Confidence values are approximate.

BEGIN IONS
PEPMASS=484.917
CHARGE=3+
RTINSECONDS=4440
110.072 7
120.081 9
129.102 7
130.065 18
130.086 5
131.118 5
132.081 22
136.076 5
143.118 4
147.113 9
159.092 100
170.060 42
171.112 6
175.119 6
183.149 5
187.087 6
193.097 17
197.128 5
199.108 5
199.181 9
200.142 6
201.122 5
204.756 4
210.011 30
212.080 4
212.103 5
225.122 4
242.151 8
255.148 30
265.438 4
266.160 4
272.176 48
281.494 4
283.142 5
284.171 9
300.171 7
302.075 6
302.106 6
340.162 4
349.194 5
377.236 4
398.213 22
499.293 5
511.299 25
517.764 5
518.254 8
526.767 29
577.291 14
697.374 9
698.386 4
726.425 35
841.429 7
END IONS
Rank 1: WLTPNGSWINHK, almost certain, 99%
Modifications: none
Backbone bonds with an ion: 8 of 11
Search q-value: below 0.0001
Neutral mass: 1451.729 Da
Matched peaks: Imm-H at 110.072, y1-18 at 129.102, y1-17 at 130.086, y1 at 147.113, Imm-W at 159.092, internal-TP-28 at 171.112, internal-TP at 199.108, internal-PN at 212.103, y2-18 at 266.160, a2 at 272.176, y2 at 284.171, b2 at 300.171, y5(2+) at 349.194, y3 at 398.213, y4 at 511.299, y9-18(2+) at 517.764, y9-17(2+) at 518.254, y9(2+) at 526.767, y10(2+) at 577.291, y5 at 697.374, y7 at 841.429

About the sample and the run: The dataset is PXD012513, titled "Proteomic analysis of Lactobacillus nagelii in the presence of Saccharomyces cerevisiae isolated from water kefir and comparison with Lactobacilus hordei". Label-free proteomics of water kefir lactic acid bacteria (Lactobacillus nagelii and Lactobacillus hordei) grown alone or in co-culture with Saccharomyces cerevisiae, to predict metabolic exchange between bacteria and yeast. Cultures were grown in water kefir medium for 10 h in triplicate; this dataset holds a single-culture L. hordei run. Conditions of this sample: organism: Liquorilactobacillus hordei; strain: TMW 1.1822; material: whole culture cells; treatment: none (single culture); time: 10 hour; medium: water kefir medium. Digestion: trypsin. Acquisition: HCD on Q Exactive HF.